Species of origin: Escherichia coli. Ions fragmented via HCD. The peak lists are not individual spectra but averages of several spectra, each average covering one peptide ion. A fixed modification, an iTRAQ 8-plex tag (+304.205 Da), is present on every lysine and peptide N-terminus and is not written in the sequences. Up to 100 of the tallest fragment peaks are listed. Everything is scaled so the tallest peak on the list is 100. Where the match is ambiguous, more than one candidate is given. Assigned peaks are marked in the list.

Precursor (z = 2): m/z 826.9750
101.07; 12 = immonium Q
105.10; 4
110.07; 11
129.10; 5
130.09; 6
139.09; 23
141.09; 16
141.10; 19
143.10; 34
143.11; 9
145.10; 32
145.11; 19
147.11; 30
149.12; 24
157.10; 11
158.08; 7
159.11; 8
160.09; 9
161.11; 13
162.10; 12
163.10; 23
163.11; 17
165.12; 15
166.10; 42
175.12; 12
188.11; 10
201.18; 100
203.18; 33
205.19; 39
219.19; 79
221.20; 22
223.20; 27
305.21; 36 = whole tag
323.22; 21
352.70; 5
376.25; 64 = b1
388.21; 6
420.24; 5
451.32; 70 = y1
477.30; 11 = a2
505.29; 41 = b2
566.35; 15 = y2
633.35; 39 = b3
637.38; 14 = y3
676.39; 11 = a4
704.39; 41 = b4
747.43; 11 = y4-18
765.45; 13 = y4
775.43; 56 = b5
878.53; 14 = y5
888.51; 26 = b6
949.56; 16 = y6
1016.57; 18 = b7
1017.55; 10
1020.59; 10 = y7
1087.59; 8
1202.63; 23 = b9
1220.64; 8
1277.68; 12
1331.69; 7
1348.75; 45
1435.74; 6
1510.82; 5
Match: AEQAALQADK
Probability correct: 99%
Modifications: only the fixed ones
Elemental formula: C57[13C]14H121N19[15N]2O23
Explained intensity: 39%